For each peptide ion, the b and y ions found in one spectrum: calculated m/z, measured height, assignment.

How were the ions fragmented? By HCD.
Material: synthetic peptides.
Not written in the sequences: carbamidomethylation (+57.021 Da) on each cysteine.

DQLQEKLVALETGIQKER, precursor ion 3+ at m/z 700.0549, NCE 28
244.09:100 "b2"
357.18:20 "b3"
365.71:20 "y6^2"
416.24:60 "y7^2"
432.26:10 "y3"
480.76:20 "y8^2"
513.28:20 "b9^2"
537.30:20 "y9^2"
560.32:30 "y4"
572.82:20 "y10^2"
614.28:10 "b5"
673.40:10 "y5"
678.90:10 "y12^2"
730.42:50 "y6"
742.94:20 "y13^2"
807.46:20 "y14^2"
831.47:50 "y7"
855.46:20 "b7"
871.49:40 "y15^2"
928.04:40 "y16^2"
954.53:10 "b8"
960.51:30 "y8"
1025.56:20 "b9"
1144.63:10 "y10"

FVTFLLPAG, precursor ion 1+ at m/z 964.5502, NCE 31
147.08:1 "y2"
244.13:100 "y3"
247.14:31 "b2"
348.19:60 "b3"
357.21:36 "y4"
495.26:34 "b4"
608.34:50 "b5"
721.43:12 "b6"

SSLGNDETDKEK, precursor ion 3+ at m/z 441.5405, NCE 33
147.11:66 "y1"
175.07:61 "b2"
276.16:27 "y2"
310.67:4 "y5^2"
345.18:13 "b4"
375.19:5 "y6^2"
404.25:42 "y3"
432.70:11 "y7^2"
489.72:31 "y8^2"
518.23:100 "y9^2"
519.28:29 "y4"
574.78:43 "y10^2"
618.29:6 "y11^2"
620.33:62 "y5"
749.37:37 "y6"
864.39:47 "y7"
978.44:15 "y8"
1035.46:48 "y9"

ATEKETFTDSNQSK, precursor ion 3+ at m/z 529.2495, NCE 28
147.11:7 "y1"
173.09:27 "b2"
234.14:13 "y2"
282.14:4 "y5^2"
330.66:4 "b6^2"
339.66:6 "y6^2"
362.20:7 "y3"
404.20:2 "b7^2"
430.23:4 "b4"
454.72:12 "b8^2"
463.71:3 "y8^2"
476.25:24 "y4"
512.24:4 "b9^2"
559.27:9 "b5"
563.28:75 "y5"
642.81:12 "y11^2"
660.32:60 "b6"
676.80:3 "b12^2"
678.31:100 "y6"
707.33:37 "y12^2"
757.85:22 "y13^2"
779.35:86 "y7"
807.39:40 "b7"
908.44:5 "b8"
926.42:8 "y8"
1023.46:3 "b9"
1027.47:5 "y9"
1156.51:5 "y10"

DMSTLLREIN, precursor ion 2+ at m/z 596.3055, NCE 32
133.06:67 "y1"
246.14:9 "y2"
247.07:67 "b2"
334.11:14 "b3"
379.23:2 "y6^2"
409.22:1 "b7^2"
435.15:4 "b4"
531.29:43 "y4"
548.24:4 "b5"
644.37:82 "y5"
757.46:53 "y6"
817.42:9 "b7"
858.50:48 "y7"
945.54:100 "y8"
1059.55:20 "b9"

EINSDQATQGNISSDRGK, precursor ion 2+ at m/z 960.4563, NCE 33
243.13:18 "b2"
357.18:12 "b3"
360.24:41 "y3"
444.21:3 "b4"
475.26:3 "y4"
559.24:12 "b5"
562.29:24 "y5"
649.33:71 "y6"
681.34:21 "y13^2"
687.29:6 "b6"
738.86:12 "y14^2"
758.33:15 "b7"
762.41:26 "y7"
782.37:26 "y15^2"
839.39:68 "y16^2"
859.38:9 "b8"
876.45:18 "y8"
895.93:9 "y17^2"
933.47:100 "y9"
987.44:6 "b9"
1061.53:53 "y10"
1158.50:3 "b11"
1162.58:88 "y11"
1233.62:59 "y12"
1271.59:3 "b12"
1361.68:26 "y13"
1476.70:6 "y14"
1563.74:3 "y15"

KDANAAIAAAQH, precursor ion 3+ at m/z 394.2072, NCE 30
156.08:100 "y1"
213.61:3 "y4^2"
244.13:11 "b2"
284.14:15 "y2"
286.15:5 "b6^2"
315.17:16 "b3"
355.17:32 "y3"
426.21:47 "y4"
429.21:16 "b4"
497.25:61 "y5"
500.25:71 "b5"
571.28:61 "b6"
610.33:16 "y6"
684.37:16 "b7"

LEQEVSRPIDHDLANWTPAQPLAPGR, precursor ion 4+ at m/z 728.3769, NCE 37
175.12:10 "y1"
243.13:7 "b2"
305.69:10 "y6^2"
329.19:19 "y3"
371.19:3 "b3"
400.23:18 "y4"
453.76:3 "y9^2"
500.24:4 "b4"
513.31:13 "y5"
599.30:2 "b5"
610.37:100 "y6"
652.83:2 "b11^2"
701.35:4 "b18^3"
710.35:31 "b12^2"
738.43:8 "y7"
766.89:16 "b13^2"
802.41:14 "b14^2"
803.92:2 "y15^2"
809.46:6 "y8"
842.44:8 "b7"
859.43:23 "b15^2"
906.52:30 "y9"
929.96:7 "y17^2"
952.47:4 "b16^2"
1002.99:2 "b17^2"
1052.57:2 "b9"
1167.60:10 "b10"
1304.66:2 "b11"
1419.69:4 "b12"

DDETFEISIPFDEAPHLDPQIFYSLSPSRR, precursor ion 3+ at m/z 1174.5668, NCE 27
175.12:7 "y1"
461.15:9 "b4"
483.26:6 "y8^2"
608.22:7 "b5"
725.89:35 "y12^2"
737.26:22 "b6"
783.41:13 "y13^2"
850.35:13 "b7"
957.01:15 "y16^2"
1057.04:11 "y18^2"
1236.62:100 "y21^2"
1293.16:7 "y22^2"
1336.68:26 "y23^2"
1393.22:9 "y24^2"
1450.78:26 "y12"
1457.74:6 "y25^2"